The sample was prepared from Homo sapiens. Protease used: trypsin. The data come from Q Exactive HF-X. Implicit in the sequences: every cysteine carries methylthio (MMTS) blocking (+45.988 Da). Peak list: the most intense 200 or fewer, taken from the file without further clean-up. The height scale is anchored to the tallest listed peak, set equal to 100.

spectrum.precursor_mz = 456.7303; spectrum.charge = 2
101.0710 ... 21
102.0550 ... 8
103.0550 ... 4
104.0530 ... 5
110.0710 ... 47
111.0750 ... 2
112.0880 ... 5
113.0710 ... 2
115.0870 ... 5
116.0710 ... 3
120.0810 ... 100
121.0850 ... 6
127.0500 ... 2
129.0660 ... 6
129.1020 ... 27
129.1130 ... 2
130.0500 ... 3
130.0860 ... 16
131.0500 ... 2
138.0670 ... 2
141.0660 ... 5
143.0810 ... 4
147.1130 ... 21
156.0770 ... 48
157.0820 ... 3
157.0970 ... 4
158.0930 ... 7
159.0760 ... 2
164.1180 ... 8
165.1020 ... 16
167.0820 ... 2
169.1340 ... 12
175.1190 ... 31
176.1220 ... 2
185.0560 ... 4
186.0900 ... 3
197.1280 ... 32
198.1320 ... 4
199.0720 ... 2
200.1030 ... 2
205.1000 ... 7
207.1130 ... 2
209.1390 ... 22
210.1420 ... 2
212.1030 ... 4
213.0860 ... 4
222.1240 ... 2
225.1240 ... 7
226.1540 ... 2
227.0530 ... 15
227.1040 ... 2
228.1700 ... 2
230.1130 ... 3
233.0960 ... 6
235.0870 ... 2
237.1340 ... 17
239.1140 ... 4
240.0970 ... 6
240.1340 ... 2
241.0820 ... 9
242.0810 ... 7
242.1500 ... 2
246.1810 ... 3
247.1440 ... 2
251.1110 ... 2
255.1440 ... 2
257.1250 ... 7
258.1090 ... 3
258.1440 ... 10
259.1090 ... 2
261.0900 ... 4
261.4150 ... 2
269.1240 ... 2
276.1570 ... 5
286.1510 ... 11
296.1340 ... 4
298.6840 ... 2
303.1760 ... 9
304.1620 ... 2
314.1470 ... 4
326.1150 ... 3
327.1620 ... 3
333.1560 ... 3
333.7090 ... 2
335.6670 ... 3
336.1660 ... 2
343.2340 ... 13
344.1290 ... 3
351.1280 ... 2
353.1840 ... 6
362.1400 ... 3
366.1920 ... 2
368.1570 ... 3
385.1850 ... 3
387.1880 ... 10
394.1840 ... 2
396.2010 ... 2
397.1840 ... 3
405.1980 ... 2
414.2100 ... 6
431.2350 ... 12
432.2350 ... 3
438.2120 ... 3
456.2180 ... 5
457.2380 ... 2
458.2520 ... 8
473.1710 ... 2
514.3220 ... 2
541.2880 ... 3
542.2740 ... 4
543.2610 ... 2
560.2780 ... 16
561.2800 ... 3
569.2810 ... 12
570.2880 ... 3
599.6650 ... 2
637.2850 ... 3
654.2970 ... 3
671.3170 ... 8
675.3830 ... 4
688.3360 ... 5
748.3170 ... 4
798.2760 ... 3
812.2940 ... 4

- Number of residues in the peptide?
  Peptide length = 7 residues.

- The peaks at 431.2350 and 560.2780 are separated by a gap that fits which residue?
  The observed gap, 129.0430, agrees with the residue mass of glutamate (E), 129.0426.

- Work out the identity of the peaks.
  y1 +R: 175.1190
y2 +Q: 303.1760
y3 +Q: 431.2350
y4 +E: 560.2780
y5 +Q: 688.3360
b2 +[-17.0265]-QL: 225.1240
b3 +Q: 353.1840
y1-NH3: 158.0930
y2-NH3: 286.1510
y3-NH3: 414.2100
y5-NH3: 671.3170
y5-H2O(2+): 335.6670
b2-H2O: 207.1130
a2: 197.1280
immonium Q: 101.0710
immonium E: 102.0550
immonium R-NH3: 112.0880
immonium R: 129.1130
y1 isotope: 176.1220
a2 isotope: 198.1320
y5-H2O(2+) isotope: 336.1660
y3 isotope: 432.2350
y4 isotope: 561.2800

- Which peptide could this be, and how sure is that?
  [-17.0265]-QLQEQQR
Confidence: secure

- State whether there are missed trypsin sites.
  Count: 0.

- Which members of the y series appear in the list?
  y1, y2, y3, y4 and y5.